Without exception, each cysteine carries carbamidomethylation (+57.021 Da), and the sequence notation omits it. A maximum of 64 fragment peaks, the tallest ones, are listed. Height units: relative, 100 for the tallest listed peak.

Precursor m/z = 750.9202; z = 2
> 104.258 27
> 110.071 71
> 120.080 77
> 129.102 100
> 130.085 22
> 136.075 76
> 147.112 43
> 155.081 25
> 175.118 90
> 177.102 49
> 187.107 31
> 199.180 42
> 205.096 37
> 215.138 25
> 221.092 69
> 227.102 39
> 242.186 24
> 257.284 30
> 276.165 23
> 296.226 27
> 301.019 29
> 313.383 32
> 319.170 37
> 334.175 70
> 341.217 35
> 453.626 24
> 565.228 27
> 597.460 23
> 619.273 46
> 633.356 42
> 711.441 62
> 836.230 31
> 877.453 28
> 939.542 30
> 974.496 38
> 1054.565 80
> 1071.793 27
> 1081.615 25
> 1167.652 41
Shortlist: {"YGLIDEVITRPPK": "90%"}
Modified residues: none | Intensity explained: 29% | Bonds covered: 5 of 12 | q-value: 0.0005 | Protein: ATP-dependent Clp protease proteolytic subunit (clpP, A0A0K2G6Z7) | Position in protein: 182-194 | Organism: Nitrospira moscoviensis | Residues the ladder does not order: Y1-G2, I4-V7, I8-R10
Peak identities: 129.102 = y1-H2O+; 130.085 = y1-NH3+; 136.075 = imm(Y); 147.112 = y1+; 221.092 = b2+; 334.175 = b3+; 341.217 = y3+; 711.441 = y6+

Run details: Species sampled: Nitrospira moscoviensis. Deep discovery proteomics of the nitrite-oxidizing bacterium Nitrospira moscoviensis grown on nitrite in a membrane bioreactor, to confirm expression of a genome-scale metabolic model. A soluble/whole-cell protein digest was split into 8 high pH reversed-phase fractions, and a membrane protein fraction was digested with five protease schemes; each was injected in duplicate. The sample: run type: fraction series; strain: M-1; genome: NZ_CP011801.1; material: cells; medium: NOB mineral salts medium with nitrite; setting: membrane bioreactor, steady state; extract: soluble protein fraction, high pH reversed-phase fractionated; fraction: high pH fraction 4. Proteins were proteolysed with trypsin. The data come from Q Exactive.